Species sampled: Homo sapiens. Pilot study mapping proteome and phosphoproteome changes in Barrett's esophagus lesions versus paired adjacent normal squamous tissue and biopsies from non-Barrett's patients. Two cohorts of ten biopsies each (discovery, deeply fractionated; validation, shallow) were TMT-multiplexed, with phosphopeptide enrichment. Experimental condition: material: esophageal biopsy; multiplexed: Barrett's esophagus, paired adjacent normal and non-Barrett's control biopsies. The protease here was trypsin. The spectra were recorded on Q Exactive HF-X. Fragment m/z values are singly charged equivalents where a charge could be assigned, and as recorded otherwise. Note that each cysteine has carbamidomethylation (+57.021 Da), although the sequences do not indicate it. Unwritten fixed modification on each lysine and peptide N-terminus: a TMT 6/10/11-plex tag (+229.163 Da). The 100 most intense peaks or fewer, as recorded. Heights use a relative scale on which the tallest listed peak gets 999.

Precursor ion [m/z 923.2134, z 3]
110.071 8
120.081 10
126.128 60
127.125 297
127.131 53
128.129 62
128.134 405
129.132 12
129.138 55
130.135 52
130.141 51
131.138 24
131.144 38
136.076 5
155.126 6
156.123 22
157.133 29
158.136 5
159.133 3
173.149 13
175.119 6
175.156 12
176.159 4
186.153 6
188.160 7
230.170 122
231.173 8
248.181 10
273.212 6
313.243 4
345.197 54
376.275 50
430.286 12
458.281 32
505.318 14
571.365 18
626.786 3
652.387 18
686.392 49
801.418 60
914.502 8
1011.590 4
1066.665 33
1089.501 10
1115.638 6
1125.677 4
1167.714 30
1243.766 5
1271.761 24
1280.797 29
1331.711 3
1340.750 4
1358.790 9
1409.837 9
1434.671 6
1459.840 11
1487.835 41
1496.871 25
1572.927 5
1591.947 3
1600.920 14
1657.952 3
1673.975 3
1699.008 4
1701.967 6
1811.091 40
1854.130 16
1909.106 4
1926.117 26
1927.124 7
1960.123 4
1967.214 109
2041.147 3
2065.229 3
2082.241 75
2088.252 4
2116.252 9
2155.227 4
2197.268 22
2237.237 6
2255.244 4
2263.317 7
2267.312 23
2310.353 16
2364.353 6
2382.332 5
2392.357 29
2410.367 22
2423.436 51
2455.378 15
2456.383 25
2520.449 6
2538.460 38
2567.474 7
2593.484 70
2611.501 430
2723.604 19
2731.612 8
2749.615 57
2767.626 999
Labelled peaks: 2767.626 = p; 128.134 = reporter; 127.125 = reporter; 230.170 = whole tag; 1967.214 = y11; 2082.241 = y12; 128.129 = reporter; 801.418 = b5; 126.128 = reporter; 129.138 = reporter; 345.197 = b1; 127.131 = reporter; 130.135 = reporter; 2423.436 = y15; 130.141 = reporter; 376.275 = y1; 686.392 = b4; 1487.835 = b9; 131.144 = reporter; 1066.665 = y5; 458.281 = b2; 1167.714 = y6; 1280.797 = y7; 2392.357 = b15; 1496.871 = y9; 1271.761 = b7; 131.138 = reporter; 2197.268 = y13; 571.365 = b3; 652.387 = y3; 2310.353 = y14; 1854.130 = y10; 1600.920 = b10; 505.318 = y2; 430.286 = a2; 129.132 = reporter; 1459.840 = a9; 120.081 = imm F; 2116.252 = b13; 1358.790 = b8; 1409.837 = y8; 231.173 = whole tag M+1; 914.502 = b6; 2263.317 = b14; 1701.967 = b11; 2364.353 = a15; 1243.766 = a7; 1572.927 = a10; 2088.252 = a13; 2065.229 = y12-NH3; 1673.975 = a11
Proposed sequence: DLLDDLKSELTGKFEK [high]
Modifications: only the fixed ones; Precursor error: -0.2 ppm; Observed mass: 2766.618 Da